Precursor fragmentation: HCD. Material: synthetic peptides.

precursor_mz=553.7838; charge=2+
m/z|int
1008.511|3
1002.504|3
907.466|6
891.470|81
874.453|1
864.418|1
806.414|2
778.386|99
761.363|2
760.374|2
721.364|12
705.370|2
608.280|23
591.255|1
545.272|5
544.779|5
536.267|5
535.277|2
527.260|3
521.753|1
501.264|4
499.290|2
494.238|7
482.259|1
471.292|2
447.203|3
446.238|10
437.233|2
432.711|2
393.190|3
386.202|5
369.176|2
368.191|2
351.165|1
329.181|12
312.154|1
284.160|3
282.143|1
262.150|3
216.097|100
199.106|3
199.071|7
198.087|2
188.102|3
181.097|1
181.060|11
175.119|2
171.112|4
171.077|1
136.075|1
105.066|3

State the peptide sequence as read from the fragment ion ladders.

The precursor at m/z 553.7838 with charge 2+ has a neutral mass of 1105.553 Da.

y series, C-terminal end first, starting from the mass of water plus a proton (19.018):
y1 175.119: +156.101 = R
y2 262.150: +87.031 = S
y3 393.190: +131.040 = M
y4 494.238: +101.048 = T
y5 608.280: +114.042 = N
y6 721.364: +113.084 = L/I
y7 778.386: +57.022 = G
y8 891.470: +113.084 = L/I
Final y -> MH+: 215.09 = a gap that may be N + T, or Q + S (this step gives no order)

Series: b; read from: N-terminus; start: a proton (1.007):
b2 216.097: +215.090 = a gap that may be N + T, or Q + S (this step gives no order)
b3 329.181: +113.084 = L/I
b4 386.202: +57.021 = G
b5 499.290: +113.088 = L/I

These singly charged ions give only part of the sequence: <215.090>LGLNTMSR. Read L as L or I.

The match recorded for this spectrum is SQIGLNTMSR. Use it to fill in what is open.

215.090 Da is SQ, whose residues add up to 215.091.
Calculated mass 1105.555 Da; observed 1105.553 Da.

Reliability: firm
Peak labels:
ion	m/z
y1	175.119
y2	262.150
y3	393.190
y4	494.238
y5	608.280
y6	721.364
y7	778.386
y8	891.470
y8^2	446.238
b2	216.097
b3	329.181
b4	386.202
b5	499.290
y5-17	591.255
y7-18	760.374
y7-17	761.363
y8-18^2	437.233
y9-17	1002.504
y9-18^2	501.264
b2-18	198.087
b2-17	199.071
b3-17	312.154
b4-18	368.191
b4-17	369.176
b5-17	482.259
a2	188.102
a5	471.292
p-18^2	544.779
p-17^2	545.272
IG internal	171.112